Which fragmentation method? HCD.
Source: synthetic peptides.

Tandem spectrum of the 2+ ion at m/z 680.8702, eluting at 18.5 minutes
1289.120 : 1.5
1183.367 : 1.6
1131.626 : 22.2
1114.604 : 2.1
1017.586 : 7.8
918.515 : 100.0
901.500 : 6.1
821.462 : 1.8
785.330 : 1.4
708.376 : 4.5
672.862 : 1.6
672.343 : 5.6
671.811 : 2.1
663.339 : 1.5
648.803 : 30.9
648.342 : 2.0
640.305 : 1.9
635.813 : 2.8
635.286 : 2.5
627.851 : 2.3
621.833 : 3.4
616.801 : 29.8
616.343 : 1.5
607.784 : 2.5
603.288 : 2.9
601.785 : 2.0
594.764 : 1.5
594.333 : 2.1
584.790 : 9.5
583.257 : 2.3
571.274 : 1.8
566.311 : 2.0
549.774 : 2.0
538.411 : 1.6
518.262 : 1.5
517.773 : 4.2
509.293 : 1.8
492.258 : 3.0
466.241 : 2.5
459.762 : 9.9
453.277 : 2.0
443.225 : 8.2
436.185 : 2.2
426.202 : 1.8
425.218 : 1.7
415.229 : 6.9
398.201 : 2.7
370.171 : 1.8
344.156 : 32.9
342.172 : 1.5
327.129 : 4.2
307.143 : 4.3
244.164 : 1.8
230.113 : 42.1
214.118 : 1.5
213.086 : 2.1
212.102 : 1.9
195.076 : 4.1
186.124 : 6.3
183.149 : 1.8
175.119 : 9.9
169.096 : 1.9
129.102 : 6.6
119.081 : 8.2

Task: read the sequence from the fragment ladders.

The neutral mass is 1359.726 Da for the 2+ precursor at m/z 680.8702.

y series, C-terminal residue first, counted from water plus a proton (19.018):
y1 175.119: +156.101 = R
y3 466.241: +291.122 = a mass that would fit Q + Y
y4 594.333: +128.092 = K
y5 708.376: +114.043 = N
y6 821.462: +113.086 = L/I
y7 918.515: +97.053 = P
y8 1017.586: +99.071 = V
y9 1131.626: +114.040 = N
How far from the last y ion to MH+? 229.11 = a mass that would fit Q + T

b series, read from the N-terminus, starting from a proton (1.007):
b2 230.113: +229.106 = a mass that would fit Q + T
b3 344.156: +114.043 = N
b4 443.225: +99.069 = V

Combined: [gap 229.106]NVPLNK[gap 291.122]R. These steps give only the mass of each gap. Any L could be I.

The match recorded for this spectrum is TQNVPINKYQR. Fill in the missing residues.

- TQ: calculated 229.106, observed 229.106
- YQ: calculated 291.122, observed 291.122
The peptide's calculated mass is 1359.726 Da.

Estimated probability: 99%
Peak annotations: y7 at 918.515, b2 at 230.113, b3 at 344.156, y9 at 1131.626, y7++ at 459.762, y1 at 175.119, b4 at 443.225, y8 at 1017.586, a4 at 415.229, internal-NV-CO at 186.124, y5 at 708.376, b3-NH3 at 327.129, y10-NH3++ at 621.833, y3 at 466.241, y9-NH3 at 1114.604, b2-NH3 at 213.086, y4 at 594.333, y9++ at 566.311, b2-H2O at 212.102, b4-NH3 at 426.202, y8++ at 509.293, y6 at 821.462, b4-H2O at 425.218, internal-NV at 214.118, internal-PINKY at 616.343